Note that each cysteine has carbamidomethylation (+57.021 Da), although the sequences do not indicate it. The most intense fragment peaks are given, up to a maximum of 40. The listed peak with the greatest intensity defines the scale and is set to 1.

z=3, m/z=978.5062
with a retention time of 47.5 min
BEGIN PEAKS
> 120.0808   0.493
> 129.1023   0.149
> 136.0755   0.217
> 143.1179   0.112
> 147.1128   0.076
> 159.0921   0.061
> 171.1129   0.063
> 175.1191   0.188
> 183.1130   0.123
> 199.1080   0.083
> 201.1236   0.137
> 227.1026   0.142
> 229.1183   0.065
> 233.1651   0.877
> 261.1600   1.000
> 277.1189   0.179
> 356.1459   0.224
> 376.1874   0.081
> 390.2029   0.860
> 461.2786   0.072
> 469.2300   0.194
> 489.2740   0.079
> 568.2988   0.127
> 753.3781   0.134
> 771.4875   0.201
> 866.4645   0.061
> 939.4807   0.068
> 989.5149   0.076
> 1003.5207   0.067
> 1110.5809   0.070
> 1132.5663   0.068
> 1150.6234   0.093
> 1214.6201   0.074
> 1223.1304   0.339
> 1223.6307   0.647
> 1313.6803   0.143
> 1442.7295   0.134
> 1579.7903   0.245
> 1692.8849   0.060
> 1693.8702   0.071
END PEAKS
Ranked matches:
  LFEVPEELVNAIHEYTYDKLNAAVR, fairly confident
PTMs: none
Precursor mass error: -0.1 ppm
Explained intensity: 88%
Bonds covered: 11 of 24
Explained peaks:
m/z 120.0808: imm F
m/z 136.0755: imm Y
m/z 143.1179: AV-CO internal
m/z 171.1129: AV internal
m/z 175.1191: y1
m/z 199.1080: PE-CO internal
m/z 201.1236: EV-CO internal
m/z 227.1026: PE internal
m/z 229.1183: EV internal
m/z 233.1651: a2
m/z 261.1600: b2
m/z 277.1189: FE internal
m/z 356.1459: PEE internal
m/z 376.1874: FEV internal
m/z 390.2029: b3
m/z 461.2786: a4
m/z 469.2300: PEEL internal
m/z 489.2740: b4
m/z 568.2988: PEELV internal
m/z 771.4875: y7
m/z 939.4807: y16^2
m/z 1150.6234: y10
m/z 1214.6201: y21-NH3^2
m/z 1223.1304: y21^2
m/z 1223.6307: b11-H2O
m/z 1313.6803: y11
m/z 1442.7295: y12
m/z 1579.7903: y13
m/z 1692.8849: y14

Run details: Digestion was done with trypsin. Instrument: Q Exactive HF; fragmentation: HCD.